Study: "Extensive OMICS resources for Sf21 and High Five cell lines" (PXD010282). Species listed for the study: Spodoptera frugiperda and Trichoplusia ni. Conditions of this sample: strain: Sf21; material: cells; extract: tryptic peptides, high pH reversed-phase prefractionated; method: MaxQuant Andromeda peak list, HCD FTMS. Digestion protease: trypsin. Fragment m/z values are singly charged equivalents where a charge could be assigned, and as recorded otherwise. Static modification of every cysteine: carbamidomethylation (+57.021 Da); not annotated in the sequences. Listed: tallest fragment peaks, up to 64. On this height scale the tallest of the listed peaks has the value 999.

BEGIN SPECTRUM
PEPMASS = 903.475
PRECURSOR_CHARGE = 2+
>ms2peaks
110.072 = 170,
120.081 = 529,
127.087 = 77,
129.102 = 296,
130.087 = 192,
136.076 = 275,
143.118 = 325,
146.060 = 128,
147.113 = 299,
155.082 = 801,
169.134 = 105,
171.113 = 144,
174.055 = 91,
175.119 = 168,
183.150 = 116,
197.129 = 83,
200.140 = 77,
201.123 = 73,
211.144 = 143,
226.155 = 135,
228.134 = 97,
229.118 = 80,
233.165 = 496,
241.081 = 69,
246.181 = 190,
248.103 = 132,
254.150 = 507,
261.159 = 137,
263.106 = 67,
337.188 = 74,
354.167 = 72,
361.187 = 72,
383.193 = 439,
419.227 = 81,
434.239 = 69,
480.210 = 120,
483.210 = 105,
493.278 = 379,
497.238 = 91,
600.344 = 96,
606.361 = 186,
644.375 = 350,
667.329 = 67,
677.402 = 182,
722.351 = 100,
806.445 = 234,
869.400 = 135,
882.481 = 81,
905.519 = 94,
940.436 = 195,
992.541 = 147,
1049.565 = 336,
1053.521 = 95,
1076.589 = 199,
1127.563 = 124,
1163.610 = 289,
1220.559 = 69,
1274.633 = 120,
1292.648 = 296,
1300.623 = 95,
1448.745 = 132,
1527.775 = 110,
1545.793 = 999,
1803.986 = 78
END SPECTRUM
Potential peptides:
1. FIPGVENGSVEALGW[Trp->Kynurenin]VK (90%)
PTMs: oxidation to kynurenine on W15
Matched intensity: 71%
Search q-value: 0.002
Measured neutral mass: 1804.935 Da
Ion assignments:
y1: 147.113
y2: 246.181
y4: 493.278
y5: 606.361
y6: 677.402
y7: 806.445
y8: 905.519
y9: 992.541
y10: 1049.565
y11: 1163.610
y12: 1292.648
y14: 1448.745
y15: 1545.793
b2: 261.159
y1-H2O: 129.102
y1-NH3: 130.087
y3-NH3: 419.227
y12-H2O: 1274.633
y15-H2O: 1527.775
a2: 233.165
int. PG-CO: 127.087
int. LG-CO: 143.118
int. PG: 155.082
int. LG: 171.113
int. IP-CO: 183.150
int. VE-CO: 201.123
int. IP: 211.144
int. VE: 229.118
int. GW[Trp->Kynurenin]: 248.103
int. PGV: 254.150
int. LGW[Trp->Kynurenin]: 361.187
int. PGVE: 383.193
int. PGVEN: 497.238
imm F: 120.081